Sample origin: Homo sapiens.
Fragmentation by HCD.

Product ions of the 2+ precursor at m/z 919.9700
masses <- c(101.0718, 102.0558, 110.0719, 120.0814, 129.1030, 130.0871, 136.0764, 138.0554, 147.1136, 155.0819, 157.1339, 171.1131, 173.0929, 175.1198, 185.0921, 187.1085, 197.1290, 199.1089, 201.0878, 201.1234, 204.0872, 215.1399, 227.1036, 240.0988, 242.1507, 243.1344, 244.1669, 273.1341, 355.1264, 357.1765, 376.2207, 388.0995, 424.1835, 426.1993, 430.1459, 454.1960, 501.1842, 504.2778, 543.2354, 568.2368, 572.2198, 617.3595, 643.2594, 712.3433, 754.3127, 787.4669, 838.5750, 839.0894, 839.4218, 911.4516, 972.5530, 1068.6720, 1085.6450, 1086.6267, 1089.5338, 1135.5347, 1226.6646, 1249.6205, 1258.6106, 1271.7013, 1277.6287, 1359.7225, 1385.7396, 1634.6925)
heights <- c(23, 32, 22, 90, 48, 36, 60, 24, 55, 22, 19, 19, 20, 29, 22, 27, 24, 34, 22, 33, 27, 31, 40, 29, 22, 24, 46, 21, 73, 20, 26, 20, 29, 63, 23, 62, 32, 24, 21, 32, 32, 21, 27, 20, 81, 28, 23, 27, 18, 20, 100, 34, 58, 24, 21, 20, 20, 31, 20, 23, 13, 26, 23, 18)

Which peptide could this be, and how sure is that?
[-17.0265]-QQDVNWLGQGLIQSAAK, firm

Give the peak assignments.
972.5530 y10
754.3127 b6
355.1264 b3
426.1993 a4
454.1960 b4
1085.6450 y11
147.1136 y1
129.1030 y1-18
130.0871 y1-17
201.1234 y2-17
568.2368 b5
240.0988 b2
787.4669 y8
376.2207 y4
504.2778 y5
1271.7013 y12
101.0718 immonium Q
1385.7396 y13
617.3595 y6
911.4516 precursor-17^2+

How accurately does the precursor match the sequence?
Using the theoretical m/z of 919.9734, one obtains an error of -3.7 ppm.

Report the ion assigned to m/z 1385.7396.
The ion y13 accounts for m/z 1385.7396: the last 13 residues (NWLGQGLIQSAAK), charge 1+.